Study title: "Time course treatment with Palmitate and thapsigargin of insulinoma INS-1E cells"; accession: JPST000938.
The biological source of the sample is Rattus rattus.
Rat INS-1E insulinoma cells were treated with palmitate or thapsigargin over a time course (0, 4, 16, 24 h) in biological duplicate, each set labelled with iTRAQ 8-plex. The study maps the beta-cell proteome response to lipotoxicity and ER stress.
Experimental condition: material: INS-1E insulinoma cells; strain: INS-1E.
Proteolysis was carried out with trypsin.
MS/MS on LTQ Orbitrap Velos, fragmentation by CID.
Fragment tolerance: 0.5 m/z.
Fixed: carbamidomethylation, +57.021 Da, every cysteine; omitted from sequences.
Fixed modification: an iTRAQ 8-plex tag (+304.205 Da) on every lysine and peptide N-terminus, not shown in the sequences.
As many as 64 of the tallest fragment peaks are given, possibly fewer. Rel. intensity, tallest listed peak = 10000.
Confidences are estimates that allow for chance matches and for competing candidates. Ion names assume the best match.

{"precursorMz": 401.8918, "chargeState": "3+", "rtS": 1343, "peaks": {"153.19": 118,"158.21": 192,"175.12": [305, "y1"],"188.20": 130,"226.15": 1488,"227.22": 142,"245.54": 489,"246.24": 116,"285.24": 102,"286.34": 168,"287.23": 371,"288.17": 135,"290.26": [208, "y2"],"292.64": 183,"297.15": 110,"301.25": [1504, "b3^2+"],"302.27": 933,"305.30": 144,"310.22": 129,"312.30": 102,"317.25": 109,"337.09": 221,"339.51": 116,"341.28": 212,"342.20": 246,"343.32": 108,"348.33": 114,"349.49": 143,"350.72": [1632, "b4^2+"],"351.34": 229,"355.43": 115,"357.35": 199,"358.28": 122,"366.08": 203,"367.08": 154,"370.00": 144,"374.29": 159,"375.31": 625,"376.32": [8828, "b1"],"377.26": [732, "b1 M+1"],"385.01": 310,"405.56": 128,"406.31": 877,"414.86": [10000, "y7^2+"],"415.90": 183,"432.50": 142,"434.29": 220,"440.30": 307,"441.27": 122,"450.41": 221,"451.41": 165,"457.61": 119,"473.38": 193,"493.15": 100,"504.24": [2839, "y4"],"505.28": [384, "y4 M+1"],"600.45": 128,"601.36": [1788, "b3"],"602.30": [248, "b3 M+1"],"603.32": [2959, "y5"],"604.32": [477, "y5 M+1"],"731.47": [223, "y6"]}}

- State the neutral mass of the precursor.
  1202.654 Da; that is (m/z − 1.00728) times 3.

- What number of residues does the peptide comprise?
  Number of residues: 8.

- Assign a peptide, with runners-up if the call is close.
  APQVDVDR
Match probability: 99%
Could also be: none close

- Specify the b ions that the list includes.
  b1, b3 and b4.

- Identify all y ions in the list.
  y1, y2, y4, y5, y6 and y7.

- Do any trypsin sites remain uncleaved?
  Missed sites: 0.

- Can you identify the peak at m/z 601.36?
  m/z 601.36, ion b3, the first 3 residues (APQ), charge 1+.